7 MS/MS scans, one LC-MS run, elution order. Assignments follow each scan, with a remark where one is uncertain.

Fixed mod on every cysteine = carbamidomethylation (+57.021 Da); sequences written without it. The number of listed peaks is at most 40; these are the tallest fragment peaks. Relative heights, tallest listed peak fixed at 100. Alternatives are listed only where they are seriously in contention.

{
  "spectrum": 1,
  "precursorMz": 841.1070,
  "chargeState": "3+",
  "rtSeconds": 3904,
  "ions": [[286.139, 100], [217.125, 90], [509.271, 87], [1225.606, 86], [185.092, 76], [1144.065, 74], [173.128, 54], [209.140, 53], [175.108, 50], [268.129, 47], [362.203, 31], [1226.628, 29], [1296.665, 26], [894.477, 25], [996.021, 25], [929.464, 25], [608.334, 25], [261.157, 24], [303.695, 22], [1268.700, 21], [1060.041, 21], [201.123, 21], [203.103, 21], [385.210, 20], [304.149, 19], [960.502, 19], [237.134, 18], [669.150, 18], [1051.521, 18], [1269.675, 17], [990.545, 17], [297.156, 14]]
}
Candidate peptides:
1. TTTVEAPNRVNLPAQGTYVFTNK - very likely
Modifications: none
Backbone bonds with an ion: 9 of 22
Neutral mass: 2520.299 Da
Peak labels: int. TV-28 173.128, a2 175.108, b2-18 185.092, int. TV 201.123, b2 203.103, y2 261.157, b3-18 286.139, int. PAQ 297.156, b3 304.149, y3 362.203, b4-18 385.210, y4 509.271, y5 608.334, y8 929.464, y19-17^2 1051.521, y19^2 1060.041, y11 1225.606

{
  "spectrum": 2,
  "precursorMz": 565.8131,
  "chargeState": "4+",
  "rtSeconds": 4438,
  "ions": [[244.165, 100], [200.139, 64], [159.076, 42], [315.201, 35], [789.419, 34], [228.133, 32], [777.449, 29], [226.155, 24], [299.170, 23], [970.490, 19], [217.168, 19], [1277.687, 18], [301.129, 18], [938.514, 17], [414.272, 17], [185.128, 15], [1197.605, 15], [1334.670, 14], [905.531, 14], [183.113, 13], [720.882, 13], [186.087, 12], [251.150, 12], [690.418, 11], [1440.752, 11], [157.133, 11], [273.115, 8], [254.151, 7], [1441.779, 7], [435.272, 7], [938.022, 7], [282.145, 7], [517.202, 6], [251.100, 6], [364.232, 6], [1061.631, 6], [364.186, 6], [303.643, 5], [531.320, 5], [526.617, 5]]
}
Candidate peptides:
1. SANIALIHYTDGVKSYIVAPK - near certain
Modifications: none
Backbone bonds with an ion: 13 of 20
From protein: Large ribosomal subunit protein uL2 (rplB, A0AAX1K108)
Position in protein: 88-108
Neutral mass: 2259.223 Da
Peak labels: int. IA-28 157.133, b2 159.076, int. IA 185.128, int. AN 186.087, int. NI-28 200.139, y2-18 226.155, int. NI 228.133, y2 244.165, int. SY 251.100, int. IH 251.150, b3 273.115, int. ANI 299.170, int. HY 301.129, y3 315.201, int. SYI 364.186, int. LIH 364.232, y4 414.272, int. ALIH 435.272, int. HYTD 517.202, y14^3 526.617, y10^2 531.320, y6 690.418, y13^2 720.882, y7 777.449, y14^2 789.419, y8 905.531, y17^2 938.022, y10 1061.631, y12 1277.687, y13 1440.752

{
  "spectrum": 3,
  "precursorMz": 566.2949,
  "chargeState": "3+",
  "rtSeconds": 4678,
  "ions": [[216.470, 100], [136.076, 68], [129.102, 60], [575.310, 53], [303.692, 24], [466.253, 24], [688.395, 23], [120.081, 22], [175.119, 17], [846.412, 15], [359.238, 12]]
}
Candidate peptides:
1. AQDDRLFYLSEAIR - very likely
Modifications: none
Backbone bonds with an ion: 5 of 13
From protein: Carbamoyl phosphate synthase large chain (carB, Q8DUP3)
Position in protein: 427-440
Neutral mass: 1695.863 Da
Peak labels: immonium F 120.081, immonium Y 136.076, y1 175.119, y3 359.238, y5 575.310, y6 688.395, b7 846.412

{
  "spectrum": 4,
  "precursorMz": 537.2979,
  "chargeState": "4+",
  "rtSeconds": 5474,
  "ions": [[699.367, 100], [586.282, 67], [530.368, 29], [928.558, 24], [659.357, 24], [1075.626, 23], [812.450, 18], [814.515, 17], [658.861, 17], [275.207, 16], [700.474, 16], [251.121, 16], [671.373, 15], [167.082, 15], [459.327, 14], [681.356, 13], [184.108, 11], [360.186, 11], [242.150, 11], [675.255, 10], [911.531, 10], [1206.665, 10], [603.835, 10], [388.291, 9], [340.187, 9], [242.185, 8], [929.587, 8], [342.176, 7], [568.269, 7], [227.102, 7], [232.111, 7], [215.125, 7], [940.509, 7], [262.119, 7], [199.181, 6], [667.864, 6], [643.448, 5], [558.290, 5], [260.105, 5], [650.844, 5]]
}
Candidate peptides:
1. KGSSPELIQMFNNGLAALKK - near certain
Modifications: none
Backbone bonds with an ion: 14 of 19
From protein: ABC transporter substrate-binding protein/permease (IGS65_004085, A0AAX1K5A2)
Position in protein: 461-480
Neutral mass: 2145.162 Da
Peak labels: int. PE 227.102, int. QM-28 232.111, int. IQ 242.150, int. LK 242.185, int. QM 260.105, int. FN 262.119, y2 275.207, int. PEL 340.187, b4-18 342.176, b4 360.186, y3 388.291, y4 459.327, y5 530.368, a6 558.290, b6-18 568.269, b6 586.282, y11^2 603.835, y6 643.448, y12-17^2 659.357, y12^2 667.864, a7 671.373, b7-18 681.356, b7 699.367, y7 700.474, b8 812.450, y8 814.515, y9-17 911.531, y9 928.558, b9 940.509, y10 1075.626, y11 1206.665

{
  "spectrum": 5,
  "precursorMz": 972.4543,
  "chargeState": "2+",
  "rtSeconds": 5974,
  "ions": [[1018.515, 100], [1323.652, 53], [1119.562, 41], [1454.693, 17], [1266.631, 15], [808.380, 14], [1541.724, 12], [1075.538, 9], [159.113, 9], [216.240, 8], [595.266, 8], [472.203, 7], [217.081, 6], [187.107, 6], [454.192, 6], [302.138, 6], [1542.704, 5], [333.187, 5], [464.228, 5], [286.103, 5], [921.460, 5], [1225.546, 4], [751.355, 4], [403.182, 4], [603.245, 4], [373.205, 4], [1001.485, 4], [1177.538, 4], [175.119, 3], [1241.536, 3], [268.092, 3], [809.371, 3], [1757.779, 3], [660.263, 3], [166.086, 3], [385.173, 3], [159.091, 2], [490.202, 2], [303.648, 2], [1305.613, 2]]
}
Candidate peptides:
1. SVDTSMGFTPLGGVMMGTR - near certain
Modifications: none
Backbone bonds with an ion: 15 of 18
From protein: Acetate kinase (ackA, Q8DS57)
Position in protein: 222-240
Neutral mass: 1942.894 Da
Peak labels: a2 159.113, y1 175.119, b2 187.107, int. DT 217.081, b3 302.138, y3 333.187, b4-18 385.173, b4 403.182, y4 464.228, b5-18 472.203, y5 595.266, b6-18 603.245, b7-18 660.263, y7 751.355, y8 808.380, y9 921.460, y10-17 1001.485, y10 1018.515, y11 1119.562, y12 1266.631, y13 1323.652, y14 1454.693, y15 1541.724

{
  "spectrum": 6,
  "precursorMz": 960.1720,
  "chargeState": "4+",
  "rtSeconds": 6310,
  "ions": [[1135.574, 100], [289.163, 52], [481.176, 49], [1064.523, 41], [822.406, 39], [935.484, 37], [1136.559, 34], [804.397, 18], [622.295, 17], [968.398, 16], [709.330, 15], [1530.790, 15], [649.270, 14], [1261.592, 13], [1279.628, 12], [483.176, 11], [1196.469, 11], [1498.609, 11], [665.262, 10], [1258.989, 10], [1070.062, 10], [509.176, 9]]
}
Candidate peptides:
1. AANDHLSILEAWSYDDTPYLHDDGDNM[+15.9949]INMDNR - toss-up
2. AANDHLSILEAWSYNDTPYLHDDGDNM[+15.9949]INMDNR at M+1 - long shot
Different peptides fit this precursor.
Neutral mass: 3836.659 Da
Peak labels for the leading candidate: y2 289.163, b6 622.295, y5 649.270, b7 709.330, b8-18 804.397, b8 822.406, b9 935.484, y16^2 968.398, b10 1064.523, b11 1135.574, y21^2 1258.989

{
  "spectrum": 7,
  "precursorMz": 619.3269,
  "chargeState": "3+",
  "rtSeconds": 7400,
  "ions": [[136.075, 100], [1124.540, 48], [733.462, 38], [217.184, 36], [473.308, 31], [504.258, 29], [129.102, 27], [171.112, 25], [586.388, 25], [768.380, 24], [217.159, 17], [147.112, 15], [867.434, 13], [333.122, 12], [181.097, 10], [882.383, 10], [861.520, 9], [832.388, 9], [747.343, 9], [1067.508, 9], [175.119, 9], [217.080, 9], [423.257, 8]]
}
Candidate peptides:
1. GM[+15.9949]QLSEVAYQFLGGLVK - very likely
Modifications: oxidation on M2
Backbone bonds with an ion: 7 of 16
From protein: Glutamine synthetase (glnA, A0AAX1K149)
Position in protein: 268-284
Neutral mass: 1854.959 Da
Peak labels: y1-18 129.102, immonium Y 136.075, y1 147.112, int. VA 171.112, int. SE 217.080, b3 333.122, y5 473.308, y6 586.388, y7 733.462, b8 832.388, y8 861.520

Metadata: Species sampled: Streptococcus mutans serotype C. Conditions of this sample: material: cytoplasmic membrane; medium: Terleckyj defined medium; genotype: sfp deletion. For digestion, trypsin was used. Spectra from Q Exactive HF.